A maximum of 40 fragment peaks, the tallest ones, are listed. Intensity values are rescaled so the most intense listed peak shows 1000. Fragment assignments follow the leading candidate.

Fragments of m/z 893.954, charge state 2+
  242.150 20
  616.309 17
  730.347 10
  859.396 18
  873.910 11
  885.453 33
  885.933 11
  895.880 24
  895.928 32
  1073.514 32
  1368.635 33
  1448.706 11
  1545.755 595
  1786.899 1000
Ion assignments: 616.309 = y5, 730.347 = y6 +N, 859.396 = y7 +E, 1073.514 = y8 +K(+86.04), 1448.706 = y11 +LDF, 1545.755 = y12 +P, 242.150 = b2 +LQ, 885.453 = parent-NH3++, 1786.899 = parent
Possible sequences:
#1 LQPLDFK(+86.04)ENPEQSR (0.40)
Observed mass: 1785.893 Da

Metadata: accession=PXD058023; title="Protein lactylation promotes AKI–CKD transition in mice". Species sampled: Mus musculus. The sample: material: kidney. Enzyme: trypsin. Which instrument? timsTOF Pro. Fragment m/z values are singly charged equivalents where a charge could be assigned, and as recorded otherwise.